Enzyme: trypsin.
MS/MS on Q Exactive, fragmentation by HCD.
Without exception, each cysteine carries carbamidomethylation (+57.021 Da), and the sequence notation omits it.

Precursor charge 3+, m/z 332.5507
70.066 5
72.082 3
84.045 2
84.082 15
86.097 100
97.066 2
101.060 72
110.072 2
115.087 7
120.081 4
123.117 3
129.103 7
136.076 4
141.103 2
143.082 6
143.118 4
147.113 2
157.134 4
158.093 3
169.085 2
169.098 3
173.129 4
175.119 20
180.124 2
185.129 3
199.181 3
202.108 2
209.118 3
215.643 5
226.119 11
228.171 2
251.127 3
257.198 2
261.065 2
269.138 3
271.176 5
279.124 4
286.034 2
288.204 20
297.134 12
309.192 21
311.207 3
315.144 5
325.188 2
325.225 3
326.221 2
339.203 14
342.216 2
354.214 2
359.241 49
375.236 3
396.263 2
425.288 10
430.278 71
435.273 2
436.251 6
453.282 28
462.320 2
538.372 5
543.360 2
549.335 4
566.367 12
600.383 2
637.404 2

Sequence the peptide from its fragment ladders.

The precursor appears at m/z 332.5507 with charge 3+; its neutral mass is 994.630 Da.

Here is the y series, read from the C-terminus and starting from water plus a proton (19.018):
y1 175.119: +156.101 = R
y2 288.204: +113.085 = L/I
y3 359.241: +71.037 = A
y4 430.278: +71.037 = A
y5 543.360: +113.082 = L/I
y6 600.383: +57.023 = G
Delta mass, final y ion to intact peptide (MH+): 395.25 = a gap, left open

b ladder, starting at 1.007 for a proton, read from the N-terminus:
b2 228.171: +227.164 = tentatively K + V, order unknown
b3 325.225: +97.054 = P
b4 396.263: +71.038 = A
b5 453.282: +57.019 = G
b6 566.367: +113.085 = L/I
b7 637.404: +71.037 = A
Remainder from the last b ion to MH+ minus water: 340.22 = a gap, left open

From these steps alone: <gap 227.164>PAGLAALR. Mass does not tell L from I, so L stands for either.

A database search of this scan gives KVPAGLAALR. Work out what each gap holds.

The gap of 227.164 is KV, calculated 227.163.
The whole peptide comes to 994.629 Da, against 994.630 measured.

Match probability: 99%
What each peak is:
86.097,immonium L/I
430.278,y4
359.241,y3
453.282,b5
175.119,y1
288.204,y2
84.082,immonium K-NH3
339.203,internal PAGL
566.367,b6
226.119,internal PAG
425.288,a5
115.087,internal AA-CO
143.082,internal AA
70.066,immonium P
271.176,y2-NH3
215.643,y4^2
538.372,a6
549.335,b6-NH3
157.134,internal LA-CO
185.129,internal LA
72.082,immonium V
169.098,internal PA
158.093,y1-NH3
325.225,b3
228.171,b2
600.383,y6
141.103,internal PA-CO
342.216,y3-NH3
543.360,y5
637.404,b7
435.273,b5-H2O
325.188,internal VPAG
396.263,b4
180.124,y3^2